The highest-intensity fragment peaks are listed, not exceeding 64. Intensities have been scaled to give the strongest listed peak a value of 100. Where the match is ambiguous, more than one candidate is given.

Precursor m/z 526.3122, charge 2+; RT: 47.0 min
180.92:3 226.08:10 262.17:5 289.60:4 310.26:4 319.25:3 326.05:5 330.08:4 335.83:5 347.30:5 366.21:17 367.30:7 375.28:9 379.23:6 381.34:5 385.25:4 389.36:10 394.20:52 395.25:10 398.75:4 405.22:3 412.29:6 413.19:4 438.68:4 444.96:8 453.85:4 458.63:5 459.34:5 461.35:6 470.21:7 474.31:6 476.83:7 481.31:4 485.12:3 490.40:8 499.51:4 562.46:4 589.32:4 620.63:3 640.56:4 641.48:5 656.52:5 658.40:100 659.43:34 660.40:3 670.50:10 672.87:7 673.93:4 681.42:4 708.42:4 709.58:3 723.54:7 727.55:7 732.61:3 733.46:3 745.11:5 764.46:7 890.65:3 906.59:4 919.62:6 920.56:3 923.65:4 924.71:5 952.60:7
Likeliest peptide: KPAPKELAPT
ID confidence: 75%
Fragment assignments:
180.92 3 unassigned
226.08 10 b2
262.17 5 unassigned
289.60 4 unassigned
310.26 4 unassigned
319.25 3 unassigned
326.05 5 unassigned
330.08 4 unassigned
335.83 5 unassigned
347.30 5 unassigned
366.21 17 a4
367.30 7 unassigned
375.28 9 unassigned
379.23 6 unassigned
381.34 5 unassigned
385.25 4 unassigned
389.36 10 unassigned
394.20 52 b4
395.25 10 b4 13C
398.75 4 unassigned
405.22 3 unassigned
412.29 6 unassigned
413.19 4 unassigned
438.68 4 unassigned
444.96 8 unassigned
453.85 4 unassigned
458.63 5 unassigned
459.34 5 unassigned
461.35 6 unassigned
470.21 7 unassigned
474.31 6 unassigned
476.83 7 unassigned
481.31 4 unassigned
485.12 3 unassigned
490.40 8 unassigned
499.51 4 unassigned
562.46 4 unassigned
589.32 4 unassigned
620.63 3 unassigned
640.56 4 unassigned
641.48 5 unassigned
656.52 5 unassigned
658.40 100 y6
659.43 34 y6 13C
660.40 3 unassigned
670.50 10 unassigned
672.87 7 unassigned
673.93 4 unassigned
681.42 4 unassigned
708.42 4 unassigned
709.58 3 unassigned
723.54 7 unassigned
727.55 7 unassigned
732.61 3 unassigned
733.46 3 unassigned
745.11 5 unassigned
764.46 7 b7
890.65 3 unassigned
906.59 4 unassigned
919.62 6 unassigned
920.56 3 unassigned
923.65 4 y9
924.71 5 unassigned
952.60 7 unassigned

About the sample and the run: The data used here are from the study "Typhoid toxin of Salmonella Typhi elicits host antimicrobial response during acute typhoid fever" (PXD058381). Taxonomy: Homo sapiens. Peptides were produced with trypsin as the protease. Recorded with CID fragmentation (instrument: LTQ Orbitrap Elite). The fragment scans are low resolution (about ±0.5 m/z).